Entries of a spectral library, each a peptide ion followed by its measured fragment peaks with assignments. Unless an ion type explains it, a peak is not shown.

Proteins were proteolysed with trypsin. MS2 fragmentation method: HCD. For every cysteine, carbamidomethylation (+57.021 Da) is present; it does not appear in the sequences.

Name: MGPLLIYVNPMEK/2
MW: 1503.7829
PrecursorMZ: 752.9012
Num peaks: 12
268.166 47 internal GPL
286.122 49 b3
324.229 28 internal PLL
371.213 29 a4
399.204 24 b4
442.212 18 internal VNPM
504.250 87 y4
618.293 36 y5
717.365 25 y6
880.424 80 y7
993.504 100 y8
1106.585 45 y9
Reliability: 0.95

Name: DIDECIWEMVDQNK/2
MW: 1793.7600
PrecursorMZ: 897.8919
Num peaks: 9
201.124 90 a2
229.118 35 b2
261.157 28 y2
344.145 39 b3
504.241 50 y4
734.346 39 y6
863.391 57 y7
1049.473 100 y8
1162.558 28 y9
Reliability: 0.99

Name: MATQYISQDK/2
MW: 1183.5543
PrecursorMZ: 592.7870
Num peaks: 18
129.102 66 y1-H2O
130.087 21 y1-NH3
136.076 40 imm Y
147.114 36 y1
175.090 73 a2
203.085 51 b2
230.114 32 internal TQ
262.140 24 y2
286.123 10 b3-H2O
304.134 11 b3
390.201 10 y3
477.230 90 y4
590.320 53 y5
753.380 100 y6
864.407 22 y7-NH3
881.445 31 y7
982.489 44 y8
1053.530 27 y9
Reliability: 0.99

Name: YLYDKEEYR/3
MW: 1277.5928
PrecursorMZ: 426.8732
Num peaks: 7
136.076 100 imm Y
175.119 12 y1
249.161 15 a2
338.183 8 y2
596.272 9 y4
724.358 9 y5
839.393 12 y6
Reliability: 0.99

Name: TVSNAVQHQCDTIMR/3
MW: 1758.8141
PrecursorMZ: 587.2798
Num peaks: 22
173.129 100 a2
175.119 12 y1
201.123 17 b2
202.082 11 internal SN
266.125 4 internal QH
273.121 20 internal SNA
372.189 4 internal VSNA
520.294 8 y4
530.738 10 y8 2+
635.321 3 y5
644.298 5 y10 2+
644.802 5 y10 2+ 13C
679.817 8 y11 2+
736.844 3 y12 2+
771.849 6 y13-NH3 2+
780.358 36 y13 2+
795.355 9 y6
906.383 3 y7-NH3
923.413 15 y7
1060.468 21 y8
1171.508 3 y9-NH3
1188.524 11 y9
Reliability: 0.99

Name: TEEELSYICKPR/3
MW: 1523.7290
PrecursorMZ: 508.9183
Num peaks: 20
175.120 14 y1
201.124 15 internal LS
203.103 100 a2
213.088 20 b2-H2O
231.098 60 b2
241.082 20 internal EE-H2O
259.093 40 internal EE
272.172 36 y2
400.268 14 y3
418.728 15 y6 2+
462.243 37 y7 2+
518.781 13 y8 2+
560.298 69 y4
574.302 15 y9-H2O 2+
647.828 13 y10 2+
648.333 15 y10 2+ 13C
673.381 54 y5
836.443 45 y6
923.476 59 y7
1036.575 25 y8
Reliability: 0.99